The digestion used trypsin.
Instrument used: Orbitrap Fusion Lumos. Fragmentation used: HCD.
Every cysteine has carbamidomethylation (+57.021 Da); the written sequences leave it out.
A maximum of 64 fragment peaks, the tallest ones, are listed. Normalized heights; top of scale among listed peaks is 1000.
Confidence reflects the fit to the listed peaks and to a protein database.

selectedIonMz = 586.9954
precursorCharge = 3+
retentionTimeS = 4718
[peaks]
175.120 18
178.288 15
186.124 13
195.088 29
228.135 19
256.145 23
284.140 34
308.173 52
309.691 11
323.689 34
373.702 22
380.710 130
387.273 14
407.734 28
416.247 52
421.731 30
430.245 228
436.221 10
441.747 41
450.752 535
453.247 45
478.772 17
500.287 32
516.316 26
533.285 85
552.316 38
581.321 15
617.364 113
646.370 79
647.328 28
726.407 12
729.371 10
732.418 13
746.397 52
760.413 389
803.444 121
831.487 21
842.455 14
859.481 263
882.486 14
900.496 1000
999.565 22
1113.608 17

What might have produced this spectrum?
GHIPGALNVPWTELVR, 99%

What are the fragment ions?
y1 at 175.12 | y3 at 387.27 | y4 at 516.32 | y5 at 617.36 | y6 at 803.44 | y7 at 900.50 | y7²⁺ at 450.75 | y8 at 999.57 | y8²⁺ at 500.29 | y9 at 1113.61 | y13²⁺ at 726.41 | b2 at 195.09 | b3 at 308.17 | b6 at 533.29 | b7 at 646.37 | b7²⁺ at 323.69 | b8 at 760.41 | b8²⁺ at 380.71 | b9 at 859.48 | b9²⁺ at 430.25 | b10²⁺ at 478.77 | y7-H2O at 882.49 | y7-H2O²⁺ at 441.75 | b9-NH3 at 842.46 | b9-NH3²⁺ at 421.73 | a8 at 732.42 | a9 at 831.49 | precursor-NH3³⁺ at 581.32 | internal-LN at 228.14 | internal-PW-CO at 256.15 | internal-PW at 284.14 | internal-PGALN at 453.25 | internal-PGALNV at 552.32

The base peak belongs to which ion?
Assignment for m/z 900.496: y7, i.e. the last 7 residues (PWTELVR), charge 1+.

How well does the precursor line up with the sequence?
From the calculated m/z, 586.9932, an error of +3.8 ppm follows.

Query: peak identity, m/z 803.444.
m/z 803.444 is due to y6, that is, the last 6 residues (WTELVR), charge 1+.